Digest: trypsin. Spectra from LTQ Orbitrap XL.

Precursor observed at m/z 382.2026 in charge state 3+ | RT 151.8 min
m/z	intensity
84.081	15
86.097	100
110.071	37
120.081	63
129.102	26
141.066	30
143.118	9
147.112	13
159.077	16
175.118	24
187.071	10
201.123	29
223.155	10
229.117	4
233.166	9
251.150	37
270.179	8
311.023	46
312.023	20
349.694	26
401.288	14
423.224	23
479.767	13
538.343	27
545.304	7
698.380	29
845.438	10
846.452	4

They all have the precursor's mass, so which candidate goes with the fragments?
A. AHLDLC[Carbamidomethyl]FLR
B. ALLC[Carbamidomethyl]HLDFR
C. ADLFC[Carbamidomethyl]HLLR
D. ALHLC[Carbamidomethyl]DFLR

The peptide is ADLFC[Carbamidomethyl]HLLR (C). Compare the matched b and y ions: 1 for A, 1 for B, 9 for C and 1 for D.

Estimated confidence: confident
Assignments:
ion	m/z
imm L/I	86.10
imm H	110.07
imm F	120.08
a2	159.08
y1	175.12
b2	187.07
int(DL-CO)	201.12
int(HL-CO)	223.16
int(DL)	229.12
int(HL)	251.15
y5^2	349.69
y3	401.29
y6^2	423.22
y7^2	479.77
y4	538.34
y5	698.38
y6	845.44